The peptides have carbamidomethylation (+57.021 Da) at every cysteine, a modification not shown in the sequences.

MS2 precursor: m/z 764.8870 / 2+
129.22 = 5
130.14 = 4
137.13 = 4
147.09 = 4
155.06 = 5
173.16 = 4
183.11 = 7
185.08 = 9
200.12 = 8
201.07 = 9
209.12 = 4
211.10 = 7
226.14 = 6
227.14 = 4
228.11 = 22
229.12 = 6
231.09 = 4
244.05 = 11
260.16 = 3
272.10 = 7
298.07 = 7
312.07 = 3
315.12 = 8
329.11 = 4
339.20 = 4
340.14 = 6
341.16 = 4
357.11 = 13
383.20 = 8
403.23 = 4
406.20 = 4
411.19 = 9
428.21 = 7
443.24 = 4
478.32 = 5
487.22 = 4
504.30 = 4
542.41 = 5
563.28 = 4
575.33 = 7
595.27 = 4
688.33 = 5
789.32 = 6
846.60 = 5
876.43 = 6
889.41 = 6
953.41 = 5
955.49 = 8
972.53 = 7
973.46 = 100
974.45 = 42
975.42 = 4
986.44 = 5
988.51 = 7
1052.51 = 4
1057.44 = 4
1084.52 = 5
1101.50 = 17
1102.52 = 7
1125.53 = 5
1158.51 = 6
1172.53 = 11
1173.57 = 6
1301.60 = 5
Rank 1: LNEAQPSTIATSMR(+10.01)
Confidence in the match: 99%
Alternatives: none close
Modified residues: a heavy SILAC label on R14; Theoretical neutral mass: 1527.7591 Da; Bond coverage: 11 of 13; Protein: Eukaryotic translation initiation factor 6 (EIF6, P56537)
Peak assignments: 185.08 y1, 200.12 a2, 211.10 b2-NH3, 228.11 b2, 298.07 y2-H2O, 329.11 a3, 339.20 b3-H2O, 340.14 b3-NH3, 357.11 b3, 403.23 y3, 411.19 b4-NH3, 428.21 b4, 504.30 y4, 575.33 y5, 688.33 y6, 789.32 y7, 876.43 y8, 955.49 y9-H2O, 973.46 y9, 974.45 y9 M+1, 1084.52 y10-NH3, 1101.50 y10, 1102.52 y10 M+1, 1172.53 y11, 1173.57 y11 M+1, 1301.60 y12

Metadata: Sample: Homo sapiens. The peptides were measured on Orbitrap Fusion. Fragment tolerance: 0.5 m/z.